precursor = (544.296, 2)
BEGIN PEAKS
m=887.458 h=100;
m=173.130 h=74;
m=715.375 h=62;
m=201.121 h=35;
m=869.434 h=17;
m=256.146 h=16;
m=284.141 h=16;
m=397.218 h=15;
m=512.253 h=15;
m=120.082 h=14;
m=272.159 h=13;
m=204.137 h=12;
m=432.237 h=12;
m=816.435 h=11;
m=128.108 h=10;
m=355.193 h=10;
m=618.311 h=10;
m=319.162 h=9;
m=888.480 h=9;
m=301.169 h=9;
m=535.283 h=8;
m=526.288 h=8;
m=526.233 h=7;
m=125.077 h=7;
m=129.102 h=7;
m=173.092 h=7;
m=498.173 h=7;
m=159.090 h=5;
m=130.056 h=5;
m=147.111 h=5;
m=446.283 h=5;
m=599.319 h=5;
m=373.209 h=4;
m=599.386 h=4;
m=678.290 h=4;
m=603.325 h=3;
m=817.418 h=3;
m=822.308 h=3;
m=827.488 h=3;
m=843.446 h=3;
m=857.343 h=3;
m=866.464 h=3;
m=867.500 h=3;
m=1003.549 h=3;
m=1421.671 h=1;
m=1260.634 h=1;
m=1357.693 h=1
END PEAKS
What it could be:
* TVATPWLDGK (prob. 0.90)
PTMs: none
Matched intensity: 67%
Bonds covered: 7 of 9
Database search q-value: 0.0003
Order not fixed by the main ion series: T1-V2, P5-W6
Explained peaks:
y(8) 887.458
a(2) 173.130
y(6) 715.375
b(2) 201.121
y(8)-18 869.434
b(3) 272.159
y(2) 204.137
y(4) 432.237
y(7) 816.435
b(4)-18 355.193
y(3) 319.162
precursor-18(2+) 535.283
y(1)-18 129.102
internal AT 173.092
W immonium 159.090
y(1) 147.111
b(4) 373.209

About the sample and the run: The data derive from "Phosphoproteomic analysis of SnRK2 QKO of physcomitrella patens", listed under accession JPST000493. Sample conditions: organism: Physcomitrella patens. The peptides come from proteins digested with trypsin. Source instrument: TripleTOF 5600.